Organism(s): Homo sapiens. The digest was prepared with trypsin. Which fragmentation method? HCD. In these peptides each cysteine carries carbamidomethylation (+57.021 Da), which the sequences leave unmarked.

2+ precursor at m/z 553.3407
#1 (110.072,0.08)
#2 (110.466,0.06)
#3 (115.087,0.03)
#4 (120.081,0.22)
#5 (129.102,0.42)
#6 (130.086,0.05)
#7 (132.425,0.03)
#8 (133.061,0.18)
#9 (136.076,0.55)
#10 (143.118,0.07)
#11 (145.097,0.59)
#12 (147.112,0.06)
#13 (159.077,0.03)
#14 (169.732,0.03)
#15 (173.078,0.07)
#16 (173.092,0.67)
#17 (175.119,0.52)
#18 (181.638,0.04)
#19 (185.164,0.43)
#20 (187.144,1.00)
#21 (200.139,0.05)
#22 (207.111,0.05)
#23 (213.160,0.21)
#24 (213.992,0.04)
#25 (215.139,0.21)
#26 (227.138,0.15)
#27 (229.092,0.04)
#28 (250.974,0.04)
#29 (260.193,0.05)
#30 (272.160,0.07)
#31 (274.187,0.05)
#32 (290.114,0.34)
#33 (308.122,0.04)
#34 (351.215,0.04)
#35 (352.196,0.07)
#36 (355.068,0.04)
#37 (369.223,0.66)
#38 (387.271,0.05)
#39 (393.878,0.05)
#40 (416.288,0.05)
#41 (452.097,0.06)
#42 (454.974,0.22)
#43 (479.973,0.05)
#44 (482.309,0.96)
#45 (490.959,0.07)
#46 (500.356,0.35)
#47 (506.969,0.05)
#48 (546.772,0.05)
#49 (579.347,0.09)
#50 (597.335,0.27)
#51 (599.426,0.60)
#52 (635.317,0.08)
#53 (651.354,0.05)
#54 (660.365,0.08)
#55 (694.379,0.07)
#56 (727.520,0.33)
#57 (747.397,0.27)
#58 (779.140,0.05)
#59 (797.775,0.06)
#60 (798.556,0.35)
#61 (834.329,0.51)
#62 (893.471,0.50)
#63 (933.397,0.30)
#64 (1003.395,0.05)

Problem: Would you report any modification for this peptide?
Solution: No, none.

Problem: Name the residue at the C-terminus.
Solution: R, that is, arginine.

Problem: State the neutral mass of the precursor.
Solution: By the relation M = (m/z − 1.00728) × 2, M is 1104.667 Da.

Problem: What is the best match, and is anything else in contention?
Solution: GSYAKVLLVR
Reliability: confident

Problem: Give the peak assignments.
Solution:
175.119: y_1
274.187: y_2
387.271: y_3
500.356: y_4
599.426: y_5
727.520: y_6
798.556: y_7
308.122: b_3
290.114: b_3-H2O
136.076: imm(Y)

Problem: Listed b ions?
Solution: b3.

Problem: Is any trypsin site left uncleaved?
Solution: Uncut after K5; total 1.

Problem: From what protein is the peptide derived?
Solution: Protein kinase C iota type (PRKCI, P41743), residues 263 to 272 (not unique: other genes encoding it, 1).

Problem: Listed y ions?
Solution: y1, y2, y3, y4, y5, y6 and y7.